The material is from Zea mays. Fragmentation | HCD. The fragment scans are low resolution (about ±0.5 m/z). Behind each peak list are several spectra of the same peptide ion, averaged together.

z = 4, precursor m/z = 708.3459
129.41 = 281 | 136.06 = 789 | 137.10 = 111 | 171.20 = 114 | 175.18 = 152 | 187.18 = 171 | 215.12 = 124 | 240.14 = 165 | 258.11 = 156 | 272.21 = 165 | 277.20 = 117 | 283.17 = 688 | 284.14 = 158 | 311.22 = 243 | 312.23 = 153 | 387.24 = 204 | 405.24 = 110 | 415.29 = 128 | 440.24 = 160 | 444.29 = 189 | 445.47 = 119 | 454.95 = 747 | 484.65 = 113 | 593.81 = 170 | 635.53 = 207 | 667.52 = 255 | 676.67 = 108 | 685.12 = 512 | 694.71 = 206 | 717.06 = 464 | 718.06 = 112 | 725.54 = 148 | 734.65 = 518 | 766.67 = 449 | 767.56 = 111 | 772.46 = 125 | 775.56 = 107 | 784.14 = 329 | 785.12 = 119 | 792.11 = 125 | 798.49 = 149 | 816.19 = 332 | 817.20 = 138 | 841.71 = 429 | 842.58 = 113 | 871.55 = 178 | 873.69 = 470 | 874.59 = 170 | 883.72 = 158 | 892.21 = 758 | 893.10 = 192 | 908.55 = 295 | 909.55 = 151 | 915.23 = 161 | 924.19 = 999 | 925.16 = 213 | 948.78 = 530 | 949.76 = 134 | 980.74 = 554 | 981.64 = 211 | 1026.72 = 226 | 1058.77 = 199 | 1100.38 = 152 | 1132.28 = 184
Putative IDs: {"YFEQFGVITDVVVM[Oxidation]YDHNTQRPR": "99%"}
Mods: oxidation on M14
Theoretical neutral mass: 2829.3544 Da
Share of listed intensity explained: 47%
What each peak is: imm Y 136.06; y1 175.18; y2 272.21; a2 283.17; b2 311.22; b3 440.24; y7^2+ 454.95; y9^2+ 593.81; y10^2+ 667.52; y11^2+ 717.06; y12^2+ 766.67; b6 772.46; y13^2+ 816.19; b7 871.55; y14^2+ 873.69; y7 908.55; y7 M+1 909.55; y15^2+ 924.19; y16^2+ 980.74; y18^2+ 1058.77; y19^2+ 1132.28